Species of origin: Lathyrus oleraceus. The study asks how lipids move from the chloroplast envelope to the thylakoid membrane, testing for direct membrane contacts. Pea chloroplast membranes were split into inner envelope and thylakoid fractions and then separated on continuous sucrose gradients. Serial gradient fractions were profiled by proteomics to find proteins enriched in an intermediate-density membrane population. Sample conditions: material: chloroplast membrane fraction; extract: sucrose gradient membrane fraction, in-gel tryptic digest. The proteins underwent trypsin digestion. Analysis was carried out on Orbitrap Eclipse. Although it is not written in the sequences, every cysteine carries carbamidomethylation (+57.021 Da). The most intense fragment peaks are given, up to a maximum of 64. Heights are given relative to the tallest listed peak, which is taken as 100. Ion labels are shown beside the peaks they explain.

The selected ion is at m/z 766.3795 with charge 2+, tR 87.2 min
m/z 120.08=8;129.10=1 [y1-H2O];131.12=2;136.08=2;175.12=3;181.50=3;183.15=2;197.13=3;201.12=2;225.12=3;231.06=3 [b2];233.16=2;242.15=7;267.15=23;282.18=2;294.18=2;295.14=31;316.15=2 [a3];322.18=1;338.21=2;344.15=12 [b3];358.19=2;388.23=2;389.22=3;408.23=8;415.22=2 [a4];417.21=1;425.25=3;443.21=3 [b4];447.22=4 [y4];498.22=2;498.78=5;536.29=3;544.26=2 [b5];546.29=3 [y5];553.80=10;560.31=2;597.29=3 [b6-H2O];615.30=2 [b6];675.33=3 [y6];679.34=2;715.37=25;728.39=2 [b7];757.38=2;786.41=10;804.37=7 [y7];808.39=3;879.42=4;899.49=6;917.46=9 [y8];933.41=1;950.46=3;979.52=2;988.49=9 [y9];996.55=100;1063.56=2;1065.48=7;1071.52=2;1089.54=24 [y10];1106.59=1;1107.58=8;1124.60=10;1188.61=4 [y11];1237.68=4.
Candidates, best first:
- DDLVTALEEVNEGK, probability 0.99
Modifications: none; Matched intensity: 22%; Protein's organism: Pisum sativum; Observed mass: 1530.744 Da
Probably mixed in: FFIQPLAPTEAAAR [z=2] - y1 175.12, b2 295.14, y4 388.23, b3 408.23, b4 536.29, y7 715.37, y8 786.41, y9 899.49, y10 996.55, y11 1124.60